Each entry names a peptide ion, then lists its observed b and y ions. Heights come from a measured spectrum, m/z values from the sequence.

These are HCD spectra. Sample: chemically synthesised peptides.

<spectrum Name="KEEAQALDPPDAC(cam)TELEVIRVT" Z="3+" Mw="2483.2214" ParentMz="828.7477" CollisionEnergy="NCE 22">
<mz>120.066 219.134 375.235 488.319 586.283 587.388 633.304 657.320 716.430 751.880 770.404 800.406 857.919 884.907 885.431 949.428 958.557 998.962 1055.504 1059.604 1133.555</mz>
<intensity>10 4 25 15 7 15 9 5 26 6 16 100 16 11 81 18 9 13 9 8 11</intensity>
<ann>"y1" "y2" "y3" "y4" "b5" "y5" "b12^2" "b6" "y6" "y13^2" "b7" "y14^2" "y15^2" "b16^2" "b8" "b17^2" "y8" "b18^2" "b19^2" "y9" "b20^2"</ann>
</spectrum>

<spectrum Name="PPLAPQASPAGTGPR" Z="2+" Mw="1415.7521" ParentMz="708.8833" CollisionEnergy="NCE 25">
<mz>175.119 195.113 308.197 329.193 379.234 476.287 487.262 519.770 555.289 604.345 611.831 655.352 660.357 675.382 742.384 762.414 813.421 941.480 1038.533 1088.573 1109.570 1222.654 1319.707</mz>
<intensity>1 4 18 1 74 1 1 32 10 3 1 11 52 4 10 5 9 3 100 1 17 10 6</intensity>
<ann>"y1" "b2" "b3" "y3" "b4" "b5" "y5" "y11^2" "y12^2" "b6" "y13^2" "y7" "y14^2" "b7" "y8" "b8" "y9" "y10" "y11" "b12" "y12" "y13" "y14"</ann>
</spectrum>

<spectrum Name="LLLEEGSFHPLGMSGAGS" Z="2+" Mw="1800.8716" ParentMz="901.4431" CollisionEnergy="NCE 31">
<mz>106.050 163.071 227.175 234.108 291.130 340.259 378.162 469.302 509.202 566.224 647.346 679.308 742.398 776.361 889.467 913.420 1026.526 1060.488 1123.578 1147.520 1204.542 1236.662 1293.684 1333.584 1424.724 1462.627 1511.756 1575.711</mz>
<intensity>2 13 100 2 3 15 7 6 3 6 2 2 2 50 2 10 13 6 3 7 23 6 5 19 5 17 1 14</intensity>
<ann>"y1" "y2" "b2" "y3" "y4" "b3" "y5" "b4" "y6" "y7" "b12^2" "y8" "b7" "y9" "b8" "y10" "b9" "y11" "b10" "y12" "y13" "b11" "b12" "y14" "b13" "y15" "b14" "y16"</ann>
</spectrum>

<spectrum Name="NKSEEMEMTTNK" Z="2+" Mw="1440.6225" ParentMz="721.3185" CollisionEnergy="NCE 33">
<mz>147.113 243.145 261.156 330.177 362.203 463.251 594.292 664.297 723.334 848.345 854.375 983.417 1112.460 1181.481 1199.492</mz>
<intensity>21 48 33 24 25 30 17 24 18 8 14 28 31 18 100</intensity>
<ann>"y1" "b2" "y2" "b3" "y3" "y4" "y5" "y11^2" "y6" "b7" "y7" "y8" "y9" "b10" "y10"</ann>
</spectrum>

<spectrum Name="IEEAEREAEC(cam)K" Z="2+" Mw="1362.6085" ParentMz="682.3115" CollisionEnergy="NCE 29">
<mz>147.113 243.134 307.143 372.177 396.687 429.204 436.186 443.214 461.208 496.727 507.223 529.243 561.248 572.256 609.259 625.770 636.266 728.357 792.367 857.400 921.409 928.437 992.447 1057.480 1121.489 1217.510 1250.532</mz>
<intensity>22 43 86 12 1 1 8 4 1 13 12 4 61 4 3 56 6 7 13 13 13 20 20 100 42 25 16</intensity>
<ann>"y1" "b2" "y2" "b3" "y6^2" "b7^2" "y3" "b4" "y7^2" "y8^2" "y4" "b9^2" "y9^2" "b5" "b10^2" "y10^2" "y5" "b6" "y6" "b7" "y7" "b8" "y8" "b9" "y9" "b10" "y10"</ann>
</spectrum>

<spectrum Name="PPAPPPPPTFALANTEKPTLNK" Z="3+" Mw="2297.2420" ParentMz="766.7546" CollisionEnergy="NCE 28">
<mz>147.113 195.113 261.156 266.150 363.203 374.240 460.255 522.788 557.308 558.306 572.340 614.848 700.435 829.478 852.461 920.004 930.525 968.531 999.530 1017.057 1019.554 1044.568 1052.575 1070.567 1115.605 1228.690</mz>
<intensity>50 35 32 65 33 12 20 20 14 40 100 43 22 33 52 43 36 100 74 27 28 88 29 66 67 31</intensity>
<ann>"y1" "b2" "y2" "b3" "b4" "y3" "b5" "y9^2" "b6" "y10^2" "y5" "y11^2" "y6" "y7" "b9" "y17^2" "y8" "y18^2" "b10" "y19^2" "b20^2" "y9" "y20^2" "b11" "y10" "y11"</ann>
</spectrum>

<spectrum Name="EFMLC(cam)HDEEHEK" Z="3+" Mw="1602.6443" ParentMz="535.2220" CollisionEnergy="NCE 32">
<mz>147.113 276.155 277.118 462.196 542.212 598.754 664.274 671.299 737.808 786.326 923.385 1083.416</mz>
<intensity>19 18 8 40 92 100 72 9 10 36 30 11</intensity>
<ann>"y1" "y2" "b2" "y7^2" "y8^2" "y9^2" "y10^2" "y5" "y11^2" "y6" "y7" "y8"</ann>
</spectrum>

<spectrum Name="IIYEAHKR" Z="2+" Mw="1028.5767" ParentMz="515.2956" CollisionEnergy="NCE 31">
<mz>175.119 227.175 390.239 402.212 440.273 458.754 511.310 640.353 803.416 855.472 916.500</mz>
<intensity>15 21 3 26 4 15 19 22 100 3 10</intensity>
<ann>"y1" "b2" "b3" "y6^2" "y3" "y7^2" "y4" "y5" "y6" "b7" "y7"</ann>
</spectrum>

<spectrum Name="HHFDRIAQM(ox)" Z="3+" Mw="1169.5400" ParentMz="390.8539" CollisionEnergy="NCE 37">
<mz>138.066 166.053 269.114 275.125 294.112 347.164 403.706 422.194 439.225 537.220 693.322 877.443</mz>
<intensity>9 41 4 60 2 100 28 6 26 7 3 2</intensity>
<ann>"b2^2" "y1" "b4^2" "b2" "y2" "b5^2" "b6^2" "b3" "b7^2" "b4" "b5" "b7"</ann>
</spectrum>

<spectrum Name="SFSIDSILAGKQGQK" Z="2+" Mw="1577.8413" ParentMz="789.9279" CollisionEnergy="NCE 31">
<mz>147.113 235.108 275.171 322.140 332.193 415.248 435.224 460.251 515.306 550.251 572.820 588.346 629.362 637.283 645.368 672.878 716.405 746.412 750.367 829.489 863.451 934.488 942.573 991.509 1029.605 1119.604 1144.632 1247.663 1257.716 1304.684 1344.748 1432.743</mz>
<intensity>14 37 3 44 15 2 3 17 6 9 14 11 20 7 68 40 82 4 5 100 2 2 22 2 40 1 61 3 10 2 17 3</intensity>
<ann>"y1" "b2" "y2" "b3" "y3" "y8^2" "b4" "y4" "y10^2" "b5" "y11^2" "y5" "y12^2" "b6" "y6" "y13^2" "y7" "y14^2" "b7" "y8" "b8" "b9" "y9" "b10" "y10" "b11" "y11" "b12" "y12" "b13" "y13" "b14"</ann>
</spectrum>